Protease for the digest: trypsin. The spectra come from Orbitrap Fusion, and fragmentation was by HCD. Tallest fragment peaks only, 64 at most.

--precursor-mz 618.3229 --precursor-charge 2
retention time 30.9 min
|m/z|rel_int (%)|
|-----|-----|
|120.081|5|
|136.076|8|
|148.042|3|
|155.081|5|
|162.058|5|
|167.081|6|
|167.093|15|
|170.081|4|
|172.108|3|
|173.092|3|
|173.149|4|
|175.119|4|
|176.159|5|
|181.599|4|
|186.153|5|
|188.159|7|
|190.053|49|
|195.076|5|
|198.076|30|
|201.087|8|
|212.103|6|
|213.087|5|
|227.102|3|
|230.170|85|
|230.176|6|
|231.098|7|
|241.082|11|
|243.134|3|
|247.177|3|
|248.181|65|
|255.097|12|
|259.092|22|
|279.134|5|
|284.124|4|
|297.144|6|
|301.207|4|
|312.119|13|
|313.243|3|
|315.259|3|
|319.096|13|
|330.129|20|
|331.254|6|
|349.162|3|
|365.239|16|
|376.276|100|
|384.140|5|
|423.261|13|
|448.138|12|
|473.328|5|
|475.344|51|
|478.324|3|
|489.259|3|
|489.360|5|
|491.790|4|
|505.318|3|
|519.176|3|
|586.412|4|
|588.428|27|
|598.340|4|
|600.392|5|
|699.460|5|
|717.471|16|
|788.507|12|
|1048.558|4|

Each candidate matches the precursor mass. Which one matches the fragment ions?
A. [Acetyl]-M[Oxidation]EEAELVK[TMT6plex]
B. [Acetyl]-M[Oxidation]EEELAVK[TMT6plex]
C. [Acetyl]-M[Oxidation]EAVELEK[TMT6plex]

Final answer: A, [Acetyl]-M[Oxidation]EEAELVK[TMT6plex]. Count of matched b and y ions: 9 for A, 6 for B and 4 for C.

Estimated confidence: 99%
Peak identities: 376.276 y1; 475.344 y2; 588.428 y3; 717.471 y4; 788.507 y5; 190.053 b1; 319.096 b2; 448.138 b3; 519.176 b4; 699.460 y4-H2O; 255.097 b2-CH4SO; 384.140 b3-CH4SO; 162.058 a1; 312.119 int EEA-H2O; 330.129 int EEA; 230.170 cleaved tag